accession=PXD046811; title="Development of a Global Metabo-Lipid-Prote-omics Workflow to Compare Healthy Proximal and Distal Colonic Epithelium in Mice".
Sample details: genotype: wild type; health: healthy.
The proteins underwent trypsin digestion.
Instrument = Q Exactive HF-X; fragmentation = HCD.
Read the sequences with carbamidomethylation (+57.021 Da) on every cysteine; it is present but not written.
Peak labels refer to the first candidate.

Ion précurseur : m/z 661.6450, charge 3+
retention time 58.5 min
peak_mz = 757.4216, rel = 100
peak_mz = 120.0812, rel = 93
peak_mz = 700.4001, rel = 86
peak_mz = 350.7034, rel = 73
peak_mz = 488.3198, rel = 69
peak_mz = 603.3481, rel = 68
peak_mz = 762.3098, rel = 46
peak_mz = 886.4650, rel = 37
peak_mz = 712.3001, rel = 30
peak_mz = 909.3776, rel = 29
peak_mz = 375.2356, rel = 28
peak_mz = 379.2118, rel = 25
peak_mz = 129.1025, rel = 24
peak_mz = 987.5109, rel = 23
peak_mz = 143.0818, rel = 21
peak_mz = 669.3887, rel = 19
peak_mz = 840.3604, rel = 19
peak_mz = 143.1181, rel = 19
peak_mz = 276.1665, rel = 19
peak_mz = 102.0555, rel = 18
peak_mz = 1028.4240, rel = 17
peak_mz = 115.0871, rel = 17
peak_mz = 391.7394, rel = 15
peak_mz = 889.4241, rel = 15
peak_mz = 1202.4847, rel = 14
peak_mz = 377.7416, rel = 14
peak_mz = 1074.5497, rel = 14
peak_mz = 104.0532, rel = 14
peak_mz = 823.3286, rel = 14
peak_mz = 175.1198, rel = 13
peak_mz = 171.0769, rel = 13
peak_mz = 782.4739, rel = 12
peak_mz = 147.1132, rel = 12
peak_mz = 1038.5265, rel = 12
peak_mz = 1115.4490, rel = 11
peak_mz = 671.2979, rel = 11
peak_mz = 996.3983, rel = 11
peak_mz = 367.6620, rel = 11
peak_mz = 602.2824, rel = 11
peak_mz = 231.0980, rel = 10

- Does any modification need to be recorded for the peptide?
  Yes: deamidation on N14.

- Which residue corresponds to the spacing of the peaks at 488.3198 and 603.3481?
  The spacing of 115.0283 matches asparagine (N) with deamidation, whose residue mass is 115.0269.

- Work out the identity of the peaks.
  175.1198 (y1 +R), 276.1665 (y2 +T), 375.2356 (y3 +V), 488.3198 (y4 +L), 603.3481 (y5 +N(deam)), 700.4001 (y6 +P), 350.7034 (y6++), 757.4216 (y7 +G), 379.2118 (y7++), 886.4650 (y8 +E), 987.5109 (y9 +T), 1074.5497 (y10 +S), 143.0818 (b2 +AA), 602.2824 (b6), 762.3098 (b7 +C), 909.3776 (b8 +F), 115.0871 (a2), 231.0980 (internal TE), 102.0555 (imm. E), 120.0812 (imm. F)

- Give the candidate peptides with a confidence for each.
  AADKDTCFSTEGPN(deam)LVTR
Assignment confidence: almost certain, 99%

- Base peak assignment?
  The ion observed at m/z 757.4216 is y7. It represents the last 7 residues (GPNLVTR), charge 1+.

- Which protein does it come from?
  Albumin (Alb, P07724), residues 585 to 602.

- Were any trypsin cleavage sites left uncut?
  Yes, 1: after K4.